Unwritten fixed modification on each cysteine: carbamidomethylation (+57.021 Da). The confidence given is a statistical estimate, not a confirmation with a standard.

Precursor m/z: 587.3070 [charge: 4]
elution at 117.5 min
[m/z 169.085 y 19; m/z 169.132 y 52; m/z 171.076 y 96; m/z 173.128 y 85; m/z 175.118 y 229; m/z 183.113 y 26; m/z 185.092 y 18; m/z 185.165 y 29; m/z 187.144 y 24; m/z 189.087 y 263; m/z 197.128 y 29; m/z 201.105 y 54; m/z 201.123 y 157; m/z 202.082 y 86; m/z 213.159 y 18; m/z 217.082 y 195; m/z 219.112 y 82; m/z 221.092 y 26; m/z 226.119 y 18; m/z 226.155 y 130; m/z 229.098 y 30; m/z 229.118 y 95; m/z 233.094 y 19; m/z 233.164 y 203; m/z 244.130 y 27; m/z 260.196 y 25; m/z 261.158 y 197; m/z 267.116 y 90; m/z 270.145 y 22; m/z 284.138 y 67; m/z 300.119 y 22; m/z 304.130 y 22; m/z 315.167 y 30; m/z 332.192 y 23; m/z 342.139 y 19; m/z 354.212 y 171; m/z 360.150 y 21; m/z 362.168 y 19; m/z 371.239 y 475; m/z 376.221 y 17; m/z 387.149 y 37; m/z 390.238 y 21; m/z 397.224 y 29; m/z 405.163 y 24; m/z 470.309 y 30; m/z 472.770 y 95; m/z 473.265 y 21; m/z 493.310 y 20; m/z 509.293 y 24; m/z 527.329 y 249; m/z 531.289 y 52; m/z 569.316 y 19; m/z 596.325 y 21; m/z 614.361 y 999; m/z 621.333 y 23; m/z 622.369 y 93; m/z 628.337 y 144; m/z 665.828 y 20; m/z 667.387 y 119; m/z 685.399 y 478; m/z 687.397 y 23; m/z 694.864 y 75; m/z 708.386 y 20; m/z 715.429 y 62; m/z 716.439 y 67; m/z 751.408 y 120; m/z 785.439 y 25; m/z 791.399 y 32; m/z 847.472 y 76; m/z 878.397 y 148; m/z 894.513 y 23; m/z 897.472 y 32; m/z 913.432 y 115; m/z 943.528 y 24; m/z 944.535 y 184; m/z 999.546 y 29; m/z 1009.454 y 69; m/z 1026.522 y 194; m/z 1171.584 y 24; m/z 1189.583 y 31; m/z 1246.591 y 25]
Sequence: SETSPKPWIYGTSNLASGVPVR - 99%
Modified residues: none
Chemical formula: C105H164N28O33
Calculated monoisotopic mass: 2345.2016 Da
Precursor error: -1.1 ppm
Matched intensity: 62%
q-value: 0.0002
Source protein: Immunoglobulin kappa variable 4-53 (Igkv4-53, A0A0G2JFC6)
Residues: 63-84
Species: Mus musculus
Precursor neutral mass: 2345.199 Da
Stretches of unproven order: S1-E2, T3-S4, P5-W8, S13-L15, P20-V21
Identified fragments:
m/z 614.36: y6
m/z 685.40: y7
m/z 371.24: y3
m/z 189.09: a2
m/z 527.33: y5
m/z 175.12: y1
m/z 217.08: b2
m/z 1026.52: b9
m/z 354.21: y3-NH3
m/z 226.16: PK internal
m/z 667.39: y7-H2O
m/z 913.43: b8
m/z 622.37: PKPWI internal
m/z 202.08: SN internal
m/z 284.14: PW internal
m/z 169.13: VP-CO internal
m/z 387.15: b4-H2O
m/z 1189.58: b10
m/z 315.17: SNL internal
m/z 470.31: y4
m/z 197.13: VP internal
m/z 397.22: PWI internal
m/z 999.55: y10
m/z 244.13: SGV internal
m/z 221.09: YG internal
m/z 1246.59: b11
m/z 1171.58: b10-H2O
m/z 405.16: b4
m/z 894.51: y9-H2O
m/z 300.12: b3-H2O
m/z 360.15: GTSN internal
m/z 708.39: y14-H2O^2
m/z 665.83: b12-NH3^2
m/z 226.12: SGV-H2O internal
m/z 185.09: SP internal

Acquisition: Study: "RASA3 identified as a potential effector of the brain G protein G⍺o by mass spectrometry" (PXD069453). Origin (species): Mus musculus. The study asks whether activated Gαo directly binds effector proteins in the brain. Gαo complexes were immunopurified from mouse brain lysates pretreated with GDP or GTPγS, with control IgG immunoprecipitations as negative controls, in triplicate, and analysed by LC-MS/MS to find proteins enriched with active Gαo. Conditions of this sample: material: whole brain lysate immunoprecipitate; treatment: anti-Gαo IP, GDP; dose: 100 µM nucleotide; extract: gel plug in-gel tryptic digest. The enzyme used for digestion was trypsin. Instrument for these spectra: Q Exactive Plus.